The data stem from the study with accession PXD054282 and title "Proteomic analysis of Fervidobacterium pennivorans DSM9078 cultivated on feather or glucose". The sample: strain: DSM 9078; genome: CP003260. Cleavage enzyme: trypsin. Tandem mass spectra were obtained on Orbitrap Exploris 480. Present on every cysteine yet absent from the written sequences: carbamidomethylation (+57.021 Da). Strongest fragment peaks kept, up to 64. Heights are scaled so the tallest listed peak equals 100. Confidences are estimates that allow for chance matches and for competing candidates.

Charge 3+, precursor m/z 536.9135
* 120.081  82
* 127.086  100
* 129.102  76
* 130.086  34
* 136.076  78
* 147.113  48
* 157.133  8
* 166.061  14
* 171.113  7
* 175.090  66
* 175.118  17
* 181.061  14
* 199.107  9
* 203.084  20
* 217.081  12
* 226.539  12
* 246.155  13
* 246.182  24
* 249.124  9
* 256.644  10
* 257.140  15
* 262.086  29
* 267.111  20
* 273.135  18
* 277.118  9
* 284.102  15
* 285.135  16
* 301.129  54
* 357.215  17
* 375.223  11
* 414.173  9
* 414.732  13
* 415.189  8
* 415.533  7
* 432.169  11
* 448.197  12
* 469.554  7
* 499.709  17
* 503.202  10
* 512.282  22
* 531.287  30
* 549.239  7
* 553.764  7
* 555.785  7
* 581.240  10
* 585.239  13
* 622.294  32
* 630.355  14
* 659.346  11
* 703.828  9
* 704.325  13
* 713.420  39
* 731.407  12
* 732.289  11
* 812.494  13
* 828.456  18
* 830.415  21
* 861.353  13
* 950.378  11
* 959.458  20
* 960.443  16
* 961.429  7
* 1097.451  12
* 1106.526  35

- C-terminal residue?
  It is lysine (K).

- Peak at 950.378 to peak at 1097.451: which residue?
  The gap is 147.073, which matches phenylalanine (F), residue mass 147.068.

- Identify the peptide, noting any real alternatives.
  AMYHFEGNFHEVK
Confidence in the match: high
Could also be: -

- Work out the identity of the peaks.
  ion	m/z
F immonium	120.081
y1-H2O	129.102
y1-NH3	130.086
Y immonium	136.076
y1	147.113
a2	175.090
b2	203.084
y2	246.182
int(FE-CO)	249.124
y4^2+	256.644
int(HF-CO)	257.140
int(HE)	267.111
int(YH-CO)	273.135
int(FE)	277.118
int(HF)	285.135
int(YH)	301.129
y3-H2O	357.215
y3	375.223
int(MYH)	432.169
int(YHF)	448.197
y11^3+	469.554
b4	503.202
y4	512.282
y9^2+	553.764
y10^2+	622.294
y5	659.346
y11^2+	703.828
y11^2+ isotope	704.325
y7	830.415
b8	950.378
y8	959.458
b9	1097.451
y9	1106.526